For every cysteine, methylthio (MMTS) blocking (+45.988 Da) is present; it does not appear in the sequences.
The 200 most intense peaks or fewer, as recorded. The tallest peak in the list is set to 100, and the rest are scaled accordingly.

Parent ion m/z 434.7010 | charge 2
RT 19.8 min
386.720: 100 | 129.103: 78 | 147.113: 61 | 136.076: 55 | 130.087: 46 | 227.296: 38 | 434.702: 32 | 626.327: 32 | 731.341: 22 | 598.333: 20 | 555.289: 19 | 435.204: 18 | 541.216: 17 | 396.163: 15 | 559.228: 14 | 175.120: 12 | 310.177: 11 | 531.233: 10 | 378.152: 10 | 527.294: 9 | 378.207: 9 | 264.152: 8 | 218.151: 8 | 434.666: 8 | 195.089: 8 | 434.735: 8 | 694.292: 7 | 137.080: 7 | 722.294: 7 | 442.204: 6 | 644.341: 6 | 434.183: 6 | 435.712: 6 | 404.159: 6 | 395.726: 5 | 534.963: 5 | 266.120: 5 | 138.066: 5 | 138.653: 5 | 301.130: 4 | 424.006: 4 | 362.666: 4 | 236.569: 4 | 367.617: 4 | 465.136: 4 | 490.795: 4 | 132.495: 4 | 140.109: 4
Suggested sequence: HGNSYYK
Probability correct: 0.98
Other contenders: none close
PTMs: none; Explained intensity: 54%; Backbone bonds with an ion: 5 of 6; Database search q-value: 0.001; Observed mass: 867.387 Da; Stretches of unproven order: N3-S4
What each peak is: 129.103 [y1-H2O], 130.087 [y1-NH3], 136.076 [imm Y], 137.080 [imm Y 13C], 147.113 [y1], 195.089 [b2], 310.177 [y2], 378.152 [b4-H2O], 396.163 [b4], 434.702 [parent(2+)], 435.204 [parent(2+) 13C], 531.233 [a5], 541.216 [b5-H2O], 559.228 [b5], 694.292 [a6], 722.294 [b6], 731.341 [y6]

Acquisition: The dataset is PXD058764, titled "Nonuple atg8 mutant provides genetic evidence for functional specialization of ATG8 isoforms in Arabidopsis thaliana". Derived from Arabidopsis thaliana. Sample details: strain: Col-0; material: seedlings, 7-day-old; extract: streptavidin pull-down of biotinylated proteins, on-bead trypsin digest. Digestion of the proteins employed trypsin. For these measurements the instrument was Orbitrap Exploris 480 and fragmentation was done by HCD.